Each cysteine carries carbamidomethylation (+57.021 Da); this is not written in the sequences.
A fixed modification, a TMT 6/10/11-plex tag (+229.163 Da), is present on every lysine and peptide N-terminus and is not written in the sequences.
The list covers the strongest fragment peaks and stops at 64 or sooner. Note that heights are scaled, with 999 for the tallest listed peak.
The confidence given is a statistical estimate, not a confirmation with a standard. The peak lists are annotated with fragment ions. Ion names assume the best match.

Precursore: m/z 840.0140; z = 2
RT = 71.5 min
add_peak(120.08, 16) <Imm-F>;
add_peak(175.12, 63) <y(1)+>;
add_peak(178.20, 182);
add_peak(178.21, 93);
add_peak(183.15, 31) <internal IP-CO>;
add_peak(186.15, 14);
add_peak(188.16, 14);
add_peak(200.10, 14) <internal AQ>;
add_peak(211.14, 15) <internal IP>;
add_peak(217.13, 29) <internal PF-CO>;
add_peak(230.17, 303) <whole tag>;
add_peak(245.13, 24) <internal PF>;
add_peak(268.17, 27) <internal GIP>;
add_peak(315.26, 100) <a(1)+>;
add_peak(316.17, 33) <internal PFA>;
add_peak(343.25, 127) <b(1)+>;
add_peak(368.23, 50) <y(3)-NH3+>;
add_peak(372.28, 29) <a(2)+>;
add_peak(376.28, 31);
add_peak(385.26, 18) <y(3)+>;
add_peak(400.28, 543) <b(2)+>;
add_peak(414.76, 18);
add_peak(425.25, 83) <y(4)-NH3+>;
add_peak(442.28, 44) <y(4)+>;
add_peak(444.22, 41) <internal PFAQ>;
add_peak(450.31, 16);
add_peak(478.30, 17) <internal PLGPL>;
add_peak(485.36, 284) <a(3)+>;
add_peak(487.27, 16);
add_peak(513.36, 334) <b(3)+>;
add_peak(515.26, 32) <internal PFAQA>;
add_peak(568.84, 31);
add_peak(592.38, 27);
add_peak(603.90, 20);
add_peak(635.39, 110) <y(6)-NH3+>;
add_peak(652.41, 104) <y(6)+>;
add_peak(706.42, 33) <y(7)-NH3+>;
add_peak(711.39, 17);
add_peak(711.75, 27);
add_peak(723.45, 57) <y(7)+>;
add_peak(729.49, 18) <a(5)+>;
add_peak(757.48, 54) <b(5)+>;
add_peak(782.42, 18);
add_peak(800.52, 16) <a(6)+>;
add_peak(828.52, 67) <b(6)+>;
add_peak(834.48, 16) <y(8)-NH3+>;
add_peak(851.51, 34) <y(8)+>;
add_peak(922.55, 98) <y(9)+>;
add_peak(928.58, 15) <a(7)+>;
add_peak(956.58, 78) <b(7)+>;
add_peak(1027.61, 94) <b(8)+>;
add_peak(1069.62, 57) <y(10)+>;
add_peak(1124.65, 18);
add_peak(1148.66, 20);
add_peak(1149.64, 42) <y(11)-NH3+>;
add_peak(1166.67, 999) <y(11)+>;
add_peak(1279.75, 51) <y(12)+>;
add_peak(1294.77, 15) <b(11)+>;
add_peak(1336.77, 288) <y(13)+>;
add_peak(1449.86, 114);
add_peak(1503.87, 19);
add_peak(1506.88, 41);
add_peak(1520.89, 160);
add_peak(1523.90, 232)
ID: LGIPFAQAPLGPLR (99%)
Modified residues: only the fixed ones; Precursor error: +0.1 ppm; Explained intensity: 80%; From protein: Carboxylesterase 3A (Ces3a, Q63880); Species: Mus musculus; Neutral mass: 1678.013 Da; Stretches of unproven order: P9-L10, P12-L13

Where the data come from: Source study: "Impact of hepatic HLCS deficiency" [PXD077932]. The sample was taken from Mus musculus. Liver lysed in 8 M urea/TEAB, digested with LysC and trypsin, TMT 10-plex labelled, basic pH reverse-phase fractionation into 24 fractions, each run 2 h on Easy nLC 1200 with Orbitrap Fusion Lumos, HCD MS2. The proteins underwent trypsin digestion. Instrument: Orbitrap Fusion Lumos; fragmentation: HCD.